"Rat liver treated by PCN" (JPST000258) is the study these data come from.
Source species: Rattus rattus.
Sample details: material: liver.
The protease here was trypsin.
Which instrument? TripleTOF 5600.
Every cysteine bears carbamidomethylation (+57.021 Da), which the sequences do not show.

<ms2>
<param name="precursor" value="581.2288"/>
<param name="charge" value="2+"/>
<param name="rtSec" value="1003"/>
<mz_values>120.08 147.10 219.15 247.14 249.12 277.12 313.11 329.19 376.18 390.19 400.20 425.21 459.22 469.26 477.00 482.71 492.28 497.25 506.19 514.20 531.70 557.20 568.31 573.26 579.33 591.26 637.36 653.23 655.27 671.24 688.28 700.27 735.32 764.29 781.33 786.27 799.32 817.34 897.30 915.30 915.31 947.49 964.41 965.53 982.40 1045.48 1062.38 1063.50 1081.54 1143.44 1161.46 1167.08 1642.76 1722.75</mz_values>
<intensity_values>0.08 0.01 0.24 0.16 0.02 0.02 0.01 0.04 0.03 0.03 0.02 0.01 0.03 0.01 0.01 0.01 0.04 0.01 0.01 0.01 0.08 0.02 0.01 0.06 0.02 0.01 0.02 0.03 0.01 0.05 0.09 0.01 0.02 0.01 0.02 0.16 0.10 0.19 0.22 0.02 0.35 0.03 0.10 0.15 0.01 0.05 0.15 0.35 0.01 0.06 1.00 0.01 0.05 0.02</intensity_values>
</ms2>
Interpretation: VFEDNS[Phospho]NEK, 0.99
Precursor mass error: +3.7 ppm
Backbone bonds with an ion: 6 of 8
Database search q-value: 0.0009
Protein match: 17S U2 SnRNP complex component HTATSF1 (Htatsf1, A6KSQ2)
Location: 719-727
Identified fragments: immonium F (120.08), a2+ (219.15), b2+ (247.14), b3+ (376.18), y3+ (390.19), y4-H3PO4+ (459.22), y8-H3PO4++ (482.71), FEDN internal (506.19), y8++ (531.70), y4+ (557.20), y5-H3PO4+ (573.26), y5-H2O+ (653.23), y5+ (671.24), y6-H3PO4+ (688.28), y6+ (786.27), y7-H3PO4+ (817.34), y7-H2O+ (897.30), y7+ (915.31), y8-H3PO4+ (964.41), y8+ (1062.38)